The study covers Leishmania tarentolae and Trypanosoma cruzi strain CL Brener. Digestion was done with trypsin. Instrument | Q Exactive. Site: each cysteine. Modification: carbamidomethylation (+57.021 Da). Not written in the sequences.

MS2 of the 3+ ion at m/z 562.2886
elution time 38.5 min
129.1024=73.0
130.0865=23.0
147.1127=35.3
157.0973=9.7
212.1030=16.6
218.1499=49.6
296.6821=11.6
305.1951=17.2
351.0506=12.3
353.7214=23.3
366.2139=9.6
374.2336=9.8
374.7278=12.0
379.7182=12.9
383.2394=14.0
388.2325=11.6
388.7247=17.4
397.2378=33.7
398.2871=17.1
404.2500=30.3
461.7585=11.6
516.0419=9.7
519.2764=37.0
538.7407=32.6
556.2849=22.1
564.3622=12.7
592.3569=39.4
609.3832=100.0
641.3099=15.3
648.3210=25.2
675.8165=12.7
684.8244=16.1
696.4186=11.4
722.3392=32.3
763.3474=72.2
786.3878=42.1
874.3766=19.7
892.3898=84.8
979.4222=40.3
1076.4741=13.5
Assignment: LKRPNPSEDEDSVAK
P(correct): 0.99
Other contenders: none
Modified residues: none | Chemical formula: C70H117N21O27 | Mass error: +0.7 ppm | Intensity explained: 90% | Bond coverage: 13 of 14 | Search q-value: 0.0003 | Precursor neutral mass: 1683.844 Da | Residues the ladder does not order: P4-N5
Fragment annotation:
129.1024 y1-H2O+
130.0865 y1-NH3+
147.1127 y1+
212.1030 int(PN)
218.1499 y2+
296.6821 b5-NH3++
305.1951 b5++
353.7214 b6++
388.2325 b7-H2O++
388.7247 b7-NH3++
397.2378 b7++
398.2871 b3+
404.2500 y4+
461.7585 b8++
519.2764 y5+
538.7407 y10++
556.2849 parent-H2O+++
592.3569 b5-NH3+
609.3832 b5+
641.3099 b11++
648.3210 y6+
675.8165 b12-H2O++
684.8244 b12++
722.3392 y13++
763.3474 y7+
786.3878 y14++
874.3766 y8-H2O+
892.3898 y8+
979.4222 y9+
1076.4741 y10+